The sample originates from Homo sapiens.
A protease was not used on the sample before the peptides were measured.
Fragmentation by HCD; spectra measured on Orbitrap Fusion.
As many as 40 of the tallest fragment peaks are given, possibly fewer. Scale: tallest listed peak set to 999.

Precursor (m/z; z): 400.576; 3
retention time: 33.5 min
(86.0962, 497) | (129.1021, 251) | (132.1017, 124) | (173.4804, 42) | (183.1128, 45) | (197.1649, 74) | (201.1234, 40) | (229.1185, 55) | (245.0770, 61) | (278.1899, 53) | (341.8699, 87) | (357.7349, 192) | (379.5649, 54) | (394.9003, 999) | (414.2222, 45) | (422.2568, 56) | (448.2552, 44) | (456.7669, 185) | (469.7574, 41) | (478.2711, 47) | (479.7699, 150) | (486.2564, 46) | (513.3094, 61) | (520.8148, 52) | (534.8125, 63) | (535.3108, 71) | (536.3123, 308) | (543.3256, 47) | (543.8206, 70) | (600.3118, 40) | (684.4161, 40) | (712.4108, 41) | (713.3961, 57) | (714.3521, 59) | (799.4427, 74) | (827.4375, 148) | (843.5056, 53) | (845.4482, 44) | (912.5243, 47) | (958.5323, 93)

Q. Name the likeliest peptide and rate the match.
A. KLDEARKNLL
Match probability: 99%

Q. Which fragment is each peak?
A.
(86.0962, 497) imm. L/I | (129.1021, 251) ? | (132.1017, 124) y1 | (173.4804, 42) ? | (183.1128, 45) ? | (197.1649, 74) ? | (201.1234, 40) internal LD-CO | (229.1185, 55) internal LD | (245.0770, 61) internal DE | (278.1899, 53) ? | (341.8699, 87) ? | (357.7349, 192) y6 2+ | (379.5649, 54) ? | (394.9003, 999) prec-NH3 3+ | (414.2222, 45) ? | (422.2568, 56) y7 2+ | (448.2552, 44) ? | (456.7669, 185) ? | (469.7574, 41) b8-NH3 2+ | (478.2711, 47) b8 2+ | (479.7699, 150) y8 2+ | (486.2564, 46) b4 | (513.3094, 61) ? | (520.8148, 52) ? | (534.8125, 63) b9 2+ | (535.3108, 71) b9 2+ isotope | (536.3123, 308) y9 2+ | (543.3256, 47) ? | (543.8206, 70) ? | (600.3118, 40) ? | (684.4161, 40) ? | (712.4108, 41) ? | (713.3961, 57) b6 | (714.3521, 59) ? | (799.4427, 74) ? | (827.4375, 148) ? | (843.5056, 53) y7 | (845.4482, 44) ? | (912.5243, 47) ? | (958.5323, 93) y8